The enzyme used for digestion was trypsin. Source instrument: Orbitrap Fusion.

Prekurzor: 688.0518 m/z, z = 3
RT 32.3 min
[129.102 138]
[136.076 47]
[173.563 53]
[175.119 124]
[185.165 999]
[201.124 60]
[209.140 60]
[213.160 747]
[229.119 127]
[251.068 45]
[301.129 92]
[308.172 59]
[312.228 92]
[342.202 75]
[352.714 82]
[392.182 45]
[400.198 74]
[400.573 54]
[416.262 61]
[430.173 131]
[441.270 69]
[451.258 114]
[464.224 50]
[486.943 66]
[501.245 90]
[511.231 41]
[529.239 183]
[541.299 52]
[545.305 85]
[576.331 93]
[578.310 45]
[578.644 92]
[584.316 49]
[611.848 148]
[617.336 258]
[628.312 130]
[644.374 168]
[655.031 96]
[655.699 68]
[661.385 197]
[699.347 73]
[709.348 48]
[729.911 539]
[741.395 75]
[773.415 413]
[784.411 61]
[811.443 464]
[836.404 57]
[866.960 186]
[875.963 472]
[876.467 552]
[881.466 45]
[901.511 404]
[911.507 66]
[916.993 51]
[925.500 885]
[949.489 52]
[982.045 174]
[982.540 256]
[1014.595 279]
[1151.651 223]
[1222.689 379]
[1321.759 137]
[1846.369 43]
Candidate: VLVEYHVAHLKEVEQLR
P(correct): 0.99
Modified residues: none
Molecular formula: C94H152N26O26
Share of listed intensity explained: 87%
Backbone bonds with an ion: 15 of 16
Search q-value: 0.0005
Residues the ladder does not order: Q15-L16
Annotated peaks:
136.08  Y immonium
175.12  y1+
185.17  a2+
201.12  internal VE-CO
213.16  b2+
229.12  internal VE
301.13  internal YH
308.17  internal HVA
312.23  b3+
342.20  internal LVE
392.18  internal VEY
400.20  internal YHV
416.26  y3+
430.17  internal EYH
441.27  b4+
451.26  y7++
529.24  internal VEYH
545.31  y4+
576.33  y9++
584.32  y14+++
611.85  y10++
617.34  y15+++
644.37  y5+
655.03  y16+++
661.39  y11++
729.91  y12++
741.40  b6+
773.42  y6+
811.44  y13++
866.96  y14-H2O++
875.96  y14++
876.47  y14++ isotope
901.51  y7+
911.51  b8+
916.99  y15-NH3++
925.50  y15++
982.05  y16++
982.54  y16++ isotope
1014.60  y8+
1151.65  y9+
1222.69  y10+
1321.76  y11+